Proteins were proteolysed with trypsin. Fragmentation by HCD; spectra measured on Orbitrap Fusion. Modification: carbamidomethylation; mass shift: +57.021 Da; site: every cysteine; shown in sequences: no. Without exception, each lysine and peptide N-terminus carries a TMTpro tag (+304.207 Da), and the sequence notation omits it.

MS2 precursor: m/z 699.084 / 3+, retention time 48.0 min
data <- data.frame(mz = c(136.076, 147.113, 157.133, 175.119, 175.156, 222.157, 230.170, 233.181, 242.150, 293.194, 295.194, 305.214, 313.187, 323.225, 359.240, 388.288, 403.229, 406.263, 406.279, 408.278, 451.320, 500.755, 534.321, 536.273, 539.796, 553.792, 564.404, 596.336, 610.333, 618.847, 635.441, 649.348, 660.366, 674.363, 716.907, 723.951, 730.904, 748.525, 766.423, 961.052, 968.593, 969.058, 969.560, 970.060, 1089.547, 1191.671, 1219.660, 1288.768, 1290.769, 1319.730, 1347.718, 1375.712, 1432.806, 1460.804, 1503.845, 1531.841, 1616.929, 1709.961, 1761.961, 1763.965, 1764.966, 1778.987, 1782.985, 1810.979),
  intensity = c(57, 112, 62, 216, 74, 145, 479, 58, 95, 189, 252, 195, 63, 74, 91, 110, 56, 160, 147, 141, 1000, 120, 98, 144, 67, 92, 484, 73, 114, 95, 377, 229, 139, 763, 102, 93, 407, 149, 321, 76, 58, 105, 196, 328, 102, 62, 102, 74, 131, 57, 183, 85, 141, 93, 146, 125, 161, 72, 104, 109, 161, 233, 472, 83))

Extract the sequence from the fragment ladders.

For precursor m/z 699.084 and charge 3+: neutral mass 2094.230 Da.

y ladder, read from the C-terminal end, beginning with water plus a proton (19.018):
y1 451.320: +432.302 = K(+304.21)
y2 564.404: +113.084 = L/I
y3 635.441: +71.037 = A
y4 748.525: +113.084 = L/I
Spacing between the final y ion and MH+: 1346.71 = an unassigned stretch

b series (read from the N-terminus; start 1.007, a proton):
b1 406.263: +405.256 = T with the terminal +304.21
b2 534.321: +128.058 = Q
b3 649.348: +115.027 = D
b 1219.660: +570.312 = an unassigned stretch
b 1347.718: +128.058 = Q
b 1460.804: +113.086 = L/I
b 1531.841: +71.037 = A
From the last b ion up to MH+ less water: 545.39 = a gap (could be K(+304.21) + L/I, in either order)

These singly charged ions give only part of the sequence: TQD[570.312]QLALK. L stands for leucine or isoleucine, which have the same mass.

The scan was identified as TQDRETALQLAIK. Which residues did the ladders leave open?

570.312: RETAL, 570.313 by calculation
Calculated mass 2094.229 Da; observed 2094.230 Da.

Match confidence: 99%
Fragment annotation:
242.150 → LQ internal
305.214 → intact tag
313.187 → ALQ internal
403.229 → b4^2
406.263 → b1
451.320 → y1
534.321 → b2
553.792 → b7^2
564.404 → y2
610.333 → b8^2
635.441 → y3
649.348 → b3
674.363 → b9^2
723.951 → y10^2
730.904 → b10^2
748.525 → y4
766.423 → b11^2
1089.547 → b7-NH3
1191.671 → a8
1219.660 → b8
1319.730 → a9
1347.718 → b9
1432.806 → a10
1460.804 → b10
1503.845 → a11
1531.841 → b11